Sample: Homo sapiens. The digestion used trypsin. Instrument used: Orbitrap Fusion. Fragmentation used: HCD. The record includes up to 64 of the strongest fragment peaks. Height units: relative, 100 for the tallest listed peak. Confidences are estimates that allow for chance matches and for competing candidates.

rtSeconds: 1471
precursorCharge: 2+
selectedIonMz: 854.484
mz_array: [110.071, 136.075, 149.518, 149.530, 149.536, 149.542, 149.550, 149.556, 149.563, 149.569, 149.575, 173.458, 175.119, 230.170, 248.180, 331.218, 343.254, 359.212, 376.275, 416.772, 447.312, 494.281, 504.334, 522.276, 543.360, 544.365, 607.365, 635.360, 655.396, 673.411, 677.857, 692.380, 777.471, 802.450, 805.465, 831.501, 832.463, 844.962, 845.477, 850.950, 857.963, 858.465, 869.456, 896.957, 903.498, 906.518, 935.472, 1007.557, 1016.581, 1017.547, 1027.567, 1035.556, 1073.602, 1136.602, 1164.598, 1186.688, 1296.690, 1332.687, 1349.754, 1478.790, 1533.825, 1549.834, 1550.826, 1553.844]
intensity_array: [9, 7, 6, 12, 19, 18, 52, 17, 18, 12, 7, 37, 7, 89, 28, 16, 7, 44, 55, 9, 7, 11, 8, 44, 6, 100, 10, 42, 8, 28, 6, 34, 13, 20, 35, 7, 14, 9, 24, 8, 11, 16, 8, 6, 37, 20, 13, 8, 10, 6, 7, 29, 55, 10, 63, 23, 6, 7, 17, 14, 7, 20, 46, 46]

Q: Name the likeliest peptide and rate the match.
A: [TMT6plex]-EYLGLTEEPAK[TMT6plex] 0.99

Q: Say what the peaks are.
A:
m/z 544.365: y3+
m/z 230.170: tag ion
m/z 1164.598: b8+
m/z 376.275: y1+
m/z 1073.602: y8+
m/z 359.212: b1+
m/z 522.276: b2+
m/z 635.360: b3+
m/z 903.498: y6+
m/z 805.465: b5+
m/z 692.380: b4+
m/z 1035.556: b7+
m/z 673.411: y4+
m/z 845.477: parent-H2O++
m/z 1186.688: y9+
m/z 802.450: y5+
m/z 906.518: b6+
m/z 1349.754: y10+
m/z 331.218: a1+
m/z 777.471: a5+
m/z 494.281: a2+
m/z 1016.581: y7+
m/z 1136.602: a8+
m/z 607.365: a3+
m/z 655.396: y4-H2O+
m/z 1007.557: a7+
m/z 1332.687: b10+
m/z 447.312: y2+
m/z 136.075: Y immonium
m/z 1017.547: b7-H2O+

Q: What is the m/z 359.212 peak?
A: The peak at m/z 359.212 comes from b1+, that is, the first residue (E), charge 1+.

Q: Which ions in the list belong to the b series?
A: b1, b2, b3, b4, b5, b6, b7, b8 and b10.

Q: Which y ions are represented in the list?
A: y1, y2, y3, y4, y5, y6, y7, y8, y9 and y10.